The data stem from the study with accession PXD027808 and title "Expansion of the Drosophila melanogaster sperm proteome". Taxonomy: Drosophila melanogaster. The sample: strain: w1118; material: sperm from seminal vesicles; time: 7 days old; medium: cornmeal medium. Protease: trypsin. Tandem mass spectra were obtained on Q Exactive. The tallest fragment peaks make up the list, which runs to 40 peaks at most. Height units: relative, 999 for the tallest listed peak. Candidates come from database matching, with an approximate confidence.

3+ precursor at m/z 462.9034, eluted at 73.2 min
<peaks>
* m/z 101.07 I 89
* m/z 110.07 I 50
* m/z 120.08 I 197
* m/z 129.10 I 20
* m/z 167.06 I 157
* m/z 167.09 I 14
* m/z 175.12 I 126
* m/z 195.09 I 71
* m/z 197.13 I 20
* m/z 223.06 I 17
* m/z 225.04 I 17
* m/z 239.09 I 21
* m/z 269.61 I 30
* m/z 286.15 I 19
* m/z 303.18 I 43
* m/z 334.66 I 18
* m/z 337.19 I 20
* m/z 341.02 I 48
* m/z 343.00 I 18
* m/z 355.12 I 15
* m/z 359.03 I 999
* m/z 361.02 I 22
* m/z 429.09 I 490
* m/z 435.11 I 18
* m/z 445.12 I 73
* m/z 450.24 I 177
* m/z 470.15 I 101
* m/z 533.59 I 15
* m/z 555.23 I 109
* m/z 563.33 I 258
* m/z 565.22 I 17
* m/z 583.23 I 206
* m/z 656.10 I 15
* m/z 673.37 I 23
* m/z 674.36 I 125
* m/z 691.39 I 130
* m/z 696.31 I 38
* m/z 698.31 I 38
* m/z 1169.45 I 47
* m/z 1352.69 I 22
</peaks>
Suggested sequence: GHC(cam)DLLQLFQR (prob. 99%)
Modifications: carbamidomethylation on C3
Theoretical neutral mass: 1385.6874 Da
Backbone bonds with an ion: 9 of 10
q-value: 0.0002
Organism: Drosophila melanogaster
Order taken from the database: G1-H2
Fragment ions:
175.12 → y1
303.18 → y2
450.24 → y3
563.33 → y4
691.39 → y5
195.09 → b2
355.12 → b3
470.15 → b4
583.23 → b5
696.31 → b6
286.15 → y2-NH3
674.36 → y5-NH3
565.22 → b5-H2O
167.09 → a2
555.23 → a5
101.07 → imm(Q)
110.07 → imm(H)
120.08 → imm(F)